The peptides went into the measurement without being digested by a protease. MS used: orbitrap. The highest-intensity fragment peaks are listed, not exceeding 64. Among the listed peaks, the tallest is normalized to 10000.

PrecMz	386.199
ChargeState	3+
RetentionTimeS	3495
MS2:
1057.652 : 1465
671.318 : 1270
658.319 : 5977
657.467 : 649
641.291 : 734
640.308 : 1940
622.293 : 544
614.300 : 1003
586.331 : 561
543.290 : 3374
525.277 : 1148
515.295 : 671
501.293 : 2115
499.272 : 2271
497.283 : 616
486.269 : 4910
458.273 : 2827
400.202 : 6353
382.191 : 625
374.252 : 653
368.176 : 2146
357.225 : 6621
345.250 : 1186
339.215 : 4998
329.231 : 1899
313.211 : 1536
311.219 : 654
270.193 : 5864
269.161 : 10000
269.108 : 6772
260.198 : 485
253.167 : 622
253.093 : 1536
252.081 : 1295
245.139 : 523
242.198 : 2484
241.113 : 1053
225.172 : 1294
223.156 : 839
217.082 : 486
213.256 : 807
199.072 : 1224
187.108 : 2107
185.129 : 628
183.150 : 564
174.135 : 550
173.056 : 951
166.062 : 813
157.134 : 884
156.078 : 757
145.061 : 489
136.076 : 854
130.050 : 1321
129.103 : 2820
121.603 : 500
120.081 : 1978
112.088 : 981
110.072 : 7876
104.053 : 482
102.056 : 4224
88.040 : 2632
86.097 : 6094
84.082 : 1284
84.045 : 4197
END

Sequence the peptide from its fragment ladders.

The precursor appears at m/z 386.199 with charge 3+; its neutral mass is 1155.575 Da.

y fragments, read from the C-terminus, starting with one water and one proton (19.018):
y2 269.161: +250.143 = a gap, perhaps H + L/I
y3 400.202: +131.041 = M
y4 499.272: +99.070 = V
y5 614.300: +115.028 = D
y6 671.318: +57.018 = G
End of the y ladder to MH+: 485.26 = an unresolved gap

The b ions, taken from the N-terminus, build up from a proton (1.007):
b2 270.193: +269.186 = a gap, perhaps L/I + R
b3 357.225: +87.032 = S
b4 486.269: +129.044 = E
b5 543.290: +57.021 = G
b6 658.319: +115.029 = D

What the steps support is [269.186]SEGDVM[250.143]; they leave the rest open.

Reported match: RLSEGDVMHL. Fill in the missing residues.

269.186 Da is RL, whose residues add up to 269.185.
250.143 Da is HL, whose residues add up to 250.143.
Its calculated mass is 1155.571 Da, and the precursor gives 1155.575.

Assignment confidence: 0.99
Identified fragments:
  269.161 y2
  400.202 y3
  499.272 y4
  614.300 y5
  671.318 y6
  270.193 b2
  357.225 b3
  486.269 b4
  543.290 b5
  658.319 b6
  382.191 y3-18
  253.167 b2-17
  339.215 b3-18
  525.277 b5-18
  640.308 b6-18
  641.291 b6-17
  242.198 a2
  329.231 a3
  458.273 a4
  515.295 a5
  145.061 internal GD-28
  173.056 internal GD
  199.072 internal SE-18
  217.082 internal SE
  241.113 internal MH-28
  269.108 internal MH
  368.176 internal VMH
  84.045 imm E-18
  86.097 imm L/I
  88.040 imm D
  102.056 imm E
  104.053 imm M
  110.072 imm H
  112.088 imm R-17